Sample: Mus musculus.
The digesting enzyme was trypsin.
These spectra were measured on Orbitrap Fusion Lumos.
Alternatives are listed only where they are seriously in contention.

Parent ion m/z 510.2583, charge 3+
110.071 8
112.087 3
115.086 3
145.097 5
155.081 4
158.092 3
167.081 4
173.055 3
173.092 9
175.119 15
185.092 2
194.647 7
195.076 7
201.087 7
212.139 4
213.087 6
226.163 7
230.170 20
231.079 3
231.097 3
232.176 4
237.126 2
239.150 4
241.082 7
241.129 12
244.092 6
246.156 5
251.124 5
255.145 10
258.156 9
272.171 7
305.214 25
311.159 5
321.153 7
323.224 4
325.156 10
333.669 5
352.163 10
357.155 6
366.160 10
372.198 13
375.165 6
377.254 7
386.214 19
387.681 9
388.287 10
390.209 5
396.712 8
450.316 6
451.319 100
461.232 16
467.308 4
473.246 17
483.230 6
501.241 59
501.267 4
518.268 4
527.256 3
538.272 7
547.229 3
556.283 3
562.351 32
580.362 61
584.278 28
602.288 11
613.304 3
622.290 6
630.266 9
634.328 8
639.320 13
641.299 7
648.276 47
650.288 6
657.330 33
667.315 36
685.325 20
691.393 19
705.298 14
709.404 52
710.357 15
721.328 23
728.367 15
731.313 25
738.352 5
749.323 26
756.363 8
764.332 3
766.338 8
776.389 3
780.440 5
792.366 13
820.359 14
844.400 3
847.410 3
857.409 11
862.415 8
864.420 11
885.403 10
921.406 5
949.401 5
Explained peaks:
y1 +K(+304.21): 451.32
y1 2+: 226.16
y2 +E: 580.36
y3 +E: 709.40
y4 +A: 780.44
b2 +TR: 258.16
b3 +N: 372.20
b4 +E: 501.24
b4 2+: 251.12
b5 +M(+15.99): 648.28
b6 +T: 749.32
b6 2+: 375.17
b7 +A: 820.36
b8 +E: 949.40
y2-H2O: 562.35
y3-H2O: 691.39
b2-NH3: 241.13
b4-H2O: 483.23
b5-CH4SO: 584.28
b5-H2O: 630.27
b6-CH4SO: 685.33
b6-H2O: 731.31
b6-H2O 2+: 366.16
b7-CH4SO: 756.36
b8-CH4SO: 885.40
a4: 473.25
a6: 721.33
a7: 792.37
a8: 921.41
int(TA-CO): 145.10
int(TA-H2O): 155.08
int(TA): 173.09
int(AE): 201.09
int(NE): 244.09
int(RNEM(+15.99)): 547.23
immonium R-NH3: 112.09
tag ion: 305.21
Possible identities:
1. TRNEM(+15.99)TAEEK(+304.21)	99%
PTMs: oxidation on M5 and a TMTpro tag on K10; Molecular formula: C55[13C]7H106N16[15N]2O24S; Calculated monoisotopic mass: 1527.7524 Da; Explained intensity: 58%; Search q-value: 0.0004; Precursor neutral mass: 1527.753 Da